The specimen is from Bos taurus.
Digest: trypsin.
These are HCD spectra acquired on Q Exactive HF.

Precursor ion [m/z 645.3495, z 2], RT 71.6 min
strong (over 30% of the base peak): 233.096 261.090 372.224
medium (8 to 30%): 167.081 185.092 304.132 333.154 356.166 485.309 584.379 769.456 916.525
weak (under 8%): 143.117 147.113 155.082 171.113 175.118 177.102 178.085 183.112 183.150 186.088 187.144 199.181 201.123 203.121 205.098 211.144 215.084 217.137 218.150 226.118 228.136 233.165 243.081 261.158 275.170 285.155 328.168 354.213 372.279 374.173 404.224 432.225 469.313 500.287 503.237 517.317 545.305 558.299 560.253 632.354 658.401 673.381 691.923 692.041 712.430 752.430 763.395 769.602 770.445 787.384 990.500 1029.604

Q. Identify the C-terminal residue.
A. Lysine, written K.

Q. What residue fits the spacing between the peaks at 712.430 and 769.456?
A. The step is 57.026; glycine (G) has residue mass 57.021 and matches it.

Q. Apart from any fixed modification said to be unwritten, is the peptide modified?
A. No, there is none to report.

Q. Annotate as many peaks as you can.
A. y1 147.113, int PG 155.082, int FG-CO 177.102, int IP-CO 183.150, int GQ 186.088, y2-NH3 201.123, int FG 205.098, int IP 211.144, y2 218.150, int PGA 226.118, int QV 228.136, a2 233.096, int IF-CO 233.165, b2-H2O 243.081, b2 261.090, int IF 261.158, y3 275.170, int GQV 285.155, int FGQ 333.154, y4-H2O 354.213, b3-H2O 356.166, y4 372.224, b3 374.173, int FGQV 432.225, y5 485.309, b4-H2O 503.237, b5-H2O 560.253, y6 584.379, y7 712.430, y8-NH3 752.430, y8 769.456, b7-H2O 787.384, y9 916.525, y10 1029.604

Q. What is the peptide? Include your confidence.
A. {"EMIFGQVIPGAK": 0.99}

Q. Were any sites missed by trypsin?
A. No.

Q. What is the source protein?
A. Prolactin (PRL, P01239), residues 161 to 172; number of other genes with the same peptide: 3.

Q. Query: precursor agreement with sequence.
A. The calculated m/z comes out at 645.3497, for an error of -0.4 ppm.